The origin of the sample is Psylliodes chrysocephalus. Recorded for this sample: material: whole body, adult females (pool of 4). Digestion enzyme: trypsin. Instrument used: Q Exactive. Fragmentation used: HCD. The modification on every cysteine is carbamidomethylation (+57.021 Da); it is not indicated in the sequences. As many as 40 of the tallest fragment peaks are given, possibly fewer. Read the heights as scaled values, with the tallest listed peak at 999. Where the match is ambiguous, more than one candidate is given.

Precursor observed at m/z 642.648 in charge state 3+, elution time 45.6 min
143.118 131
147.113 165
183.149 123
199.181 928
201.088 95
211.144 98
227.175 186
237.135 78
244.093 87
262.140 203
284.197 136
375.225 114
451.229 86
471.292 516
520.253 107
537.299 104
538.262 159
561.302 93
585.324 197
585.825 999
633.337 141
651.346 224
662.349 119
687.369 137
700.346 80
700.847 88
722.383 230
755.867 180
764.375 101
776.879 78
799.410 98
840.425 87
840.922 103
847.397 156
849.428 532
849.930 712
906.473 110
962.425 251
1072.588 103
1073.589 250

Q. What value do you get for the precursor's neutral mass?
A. Applying (m/z − 1.00728) × 3 yields 1924.922 Da.

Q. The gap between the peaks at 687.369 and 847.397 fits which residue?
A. With a residue mass of 160.031, cysteine (C) with carbamidomethylation matches the gap of 160.028.

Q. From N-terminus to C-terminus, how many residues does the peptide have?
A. Peptide length = 17 residues.

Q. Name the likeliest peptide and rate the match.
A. {"HVDVSLAELDCTDPNLK": "99%"}

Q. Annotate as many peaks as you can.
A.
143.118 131 unassigned
147.113 165 y1
183.149 123 unassigned
199.181 928 unassigned
201.088 95 unassigned
211.144 98 unassigned
227.175 186 unassigned
237.135 78 b2
244.093 87 unassigned
262.140 203 unassigned
284.197 136 unassigned
375.225 114 unassigned
451.229 86 b4
471.292 516 y4
520.253 107 b5-H2O
537.299 104 unassigned
538.262 159 b5
561.302 93 unassigned
585.324 197 unassigned
585.825 999 unassigned
633.337 141 b6-H2O
651.346 224 b6
662.349 119 unassigned
687.369 137 y6
700.346 80 unassigned
700.847 88 unassigned
722.383 230 b7
755.867 180 unassigned
764.375 101 unassigned
776.879 78 unassigned
799.410 98 unassigned
840.425 87 unassigned
840.922 103 unassigned
847.397 156 y7
849.428 532 unassigned
849.930 712 unassigned
906.473 110 unassigned
962.425 251 y8
1072.588 103 unassigned
1073.589 250 unassigned

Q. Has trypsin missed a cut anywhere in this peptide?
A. No site was missed.

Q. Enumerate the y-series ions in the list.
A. y1, y4, y6, y7 and y8.